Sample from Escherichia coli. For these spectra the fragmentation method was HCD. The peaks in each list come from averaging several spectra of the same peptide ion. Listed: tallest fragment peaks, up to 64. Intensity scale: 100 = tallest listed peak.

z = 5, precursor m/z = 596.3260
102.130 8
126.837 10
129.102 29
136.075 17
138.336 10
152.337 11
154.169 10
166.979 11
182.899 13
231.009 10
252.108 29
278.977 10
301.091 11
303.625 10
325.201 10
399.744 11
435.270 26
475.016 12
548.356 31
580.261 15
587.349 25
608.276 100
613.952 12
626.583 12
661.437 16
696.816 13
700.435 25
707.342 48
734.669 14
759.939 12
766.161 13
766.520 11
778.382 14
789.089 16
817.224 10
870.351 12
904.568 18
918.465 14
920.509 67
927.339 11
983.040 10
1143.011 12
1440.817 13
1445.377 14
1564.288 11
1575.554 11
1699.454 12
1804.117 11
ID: NHLENVANALDKHLQYNVDKLIFLR
Estimated confidence: 90%
Calculated monoisotopic mass: 2976.5934 Da; Intensity explained: 35%; Cleavages seen: 8 of 24; Protein's organism: Escherichia coli
Annotated peaks: 608.276 b5+ | 707.342 b6+ | 548.356 y4+ | 252.108 b2+ | 435.270 y3+ | 904.568 y7+ | 136.075 Imm-Y | 661.437 y5+ | 778.382 b7+